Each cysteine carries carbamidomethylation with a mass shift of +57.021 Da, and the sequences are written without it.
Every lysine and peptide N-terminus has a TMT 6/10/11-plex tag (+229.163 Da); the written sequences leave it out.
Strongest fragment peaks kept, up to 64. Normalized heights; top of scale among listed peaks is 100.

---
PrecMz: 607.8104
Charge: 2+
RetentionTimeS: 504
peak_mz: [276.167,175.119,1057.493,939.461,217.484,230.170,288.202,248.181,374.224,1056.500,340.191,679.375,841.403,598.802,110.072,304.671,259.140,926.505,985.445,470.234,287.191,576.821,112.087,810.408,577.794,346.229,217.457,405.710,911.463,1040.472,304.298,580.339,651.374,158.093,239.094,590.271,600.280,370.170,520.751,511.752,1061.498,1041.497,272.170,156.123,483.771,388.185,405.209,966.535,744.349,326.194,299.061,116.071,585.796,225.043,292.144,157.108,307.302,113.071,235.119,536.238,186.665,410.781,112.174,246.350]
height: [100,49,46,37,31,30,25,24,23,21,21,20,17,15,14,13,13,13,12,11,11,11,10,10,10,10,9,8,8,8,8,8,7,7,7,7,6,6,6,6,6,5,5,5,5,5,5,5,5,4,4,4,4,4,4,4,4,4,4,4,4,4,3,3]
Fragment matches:
* 276.167 = y2
* 175.119 = y1
* 939.461 = b7
* 230.170 = intact tag
* 374.224 = b2
* 340.191 = b5^2+
* 679.375 = b5
* 841.403 = y7
* 598.802 = precursor-H2O^2+
* 110.072 = imm. H
* 304.671 = b4^2+
* 259.140 = y2-NH3
* 470.234 = b7^2+
* 287.191 = b1
* 112.087 = imm. R-NH3
* 810.408 = b6
* 346.229 = a2
* 405.710 = b6^2+
* 911.463 = a7
* 651.374 = a5
* 158.093 = y1-NH3
* 590.271 = y5-NH3
* 520.751 = b8^2+
* 511.752 = b8-H2O^2+
* 388.185 = y3-NH3
* 405.209 = y3
* 744.349 = y6
* 157.108 = y1-H2O
* 235.119 = internal-PH
What it could be:
- GSPHAMETR | 0.99
Mods: only the fixed ones
Chemical formula: C47[13C]4H84N15[15N]O16S
Precursor mass error: -1.2 ppm
Explained intensity: 59%
Cleavages seen: 8 of 8
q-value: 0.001
Protein: Prefoldin subunit 3 (Vbp1, A6KU95)
Observed mass: 1213.606 Da
Order taken from the database: none

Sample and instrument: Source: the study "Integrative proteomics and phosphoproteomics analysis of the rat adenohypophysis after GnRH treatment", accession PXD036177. Organism of origin: Rattus norvegicus. Experimental condition: material: adenohypophysis; multiplexed conditions: negative control and GnRH (gonadorelin) treated. The peptides result from digestion with trypsin. Spectra from Q Exactive HF, fragmentation method HCD.